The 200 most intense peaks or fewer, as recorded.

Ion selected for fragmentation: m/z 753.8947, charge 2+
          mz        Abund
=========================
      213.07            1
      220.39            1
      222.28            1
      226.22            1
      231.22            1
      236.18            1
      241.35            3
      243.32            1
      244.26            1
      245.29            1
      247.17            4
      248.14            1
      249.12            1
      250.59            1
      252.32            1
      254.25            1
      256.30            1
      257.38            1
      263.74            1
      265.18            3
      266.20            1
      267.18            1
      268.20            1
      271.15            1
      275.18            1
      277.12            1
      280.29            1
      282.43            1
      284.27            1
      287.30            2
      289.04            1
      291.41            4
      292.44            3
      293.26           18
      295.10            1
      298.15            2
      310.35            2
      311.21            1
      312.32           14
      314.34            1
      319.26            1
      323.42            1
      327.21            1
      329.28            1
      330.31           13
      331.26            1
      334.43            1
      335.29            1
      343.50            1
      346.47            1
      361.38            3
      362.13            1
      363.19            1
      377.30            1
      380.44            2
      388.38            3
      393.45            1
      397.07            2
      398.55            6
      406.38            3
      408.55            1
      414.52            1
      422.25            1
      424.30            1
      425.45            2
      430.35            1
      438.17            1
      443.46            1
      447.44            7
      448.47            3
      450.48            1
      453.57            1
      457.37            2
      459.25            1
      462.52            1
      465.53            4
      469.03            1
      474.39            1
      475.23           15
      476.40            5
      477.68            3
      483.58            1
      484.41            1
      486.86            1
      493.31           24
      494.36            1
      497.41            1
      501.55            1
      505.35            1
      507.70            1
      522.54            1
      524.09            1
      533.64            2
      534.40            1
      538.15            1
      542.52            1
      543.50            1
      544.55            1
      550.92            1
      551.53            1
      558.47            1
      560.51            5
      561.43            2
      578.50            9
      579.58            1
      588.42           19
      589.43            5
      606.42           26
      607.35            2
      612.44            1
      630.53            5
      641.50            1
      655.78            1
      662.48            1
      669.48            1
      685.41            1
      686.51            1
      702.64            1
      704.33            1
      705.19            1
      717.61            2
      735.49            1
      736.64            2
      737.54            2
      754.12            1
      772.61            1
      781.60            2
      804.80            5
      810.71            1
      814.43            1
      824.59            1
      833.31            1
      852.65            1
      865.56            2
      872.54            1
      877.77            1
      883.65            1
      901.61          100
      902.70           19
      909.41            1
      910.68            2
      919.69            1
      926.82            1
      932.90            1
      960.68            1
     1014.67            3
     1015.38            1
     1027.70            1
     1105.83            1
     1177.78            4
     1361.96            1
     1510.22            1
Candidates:
- SLEYIPSSPASLSR: confident
Mods: none; Chemical formula: C66H107N17O23; Calculated mass: 1505.7726 Da; Backbone bonds with an ion: 4 of 13; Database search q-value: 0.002; Protein match: Golgi associated RAB2 interactor family member 4 (Garin4, B7XG49); Position in protein: 352-365; Taxon: Mus musculus; Neutral mass: 1505.775 Da; Residues whose order the peaks leave open: S1-E3, P6-S8, P9-R14
Labelled peaks:
312.32,b3-H2O
330.31,b3
475.23,b4-H2O
476.40,b4-H2O 13C
493.31,b4
494.36,b4 13C
578.50,a5
588.42,b5-H2O
606.42,b5
607.35,b5 13C
630.53,y6
901.61,y9
902.70,y9 13C
1014.67,y10
1177.78,y11

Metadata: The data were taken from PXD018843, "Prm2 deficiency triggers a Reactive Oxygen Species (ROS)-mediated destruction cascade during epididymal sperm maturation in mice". The biological source of the sample is Mus musculus. Proteolytic enzyme: trypsin. Setup: LTQ Orbitrap Elite, CID. The fragment scans are low resolution (about ±0.5 m/z).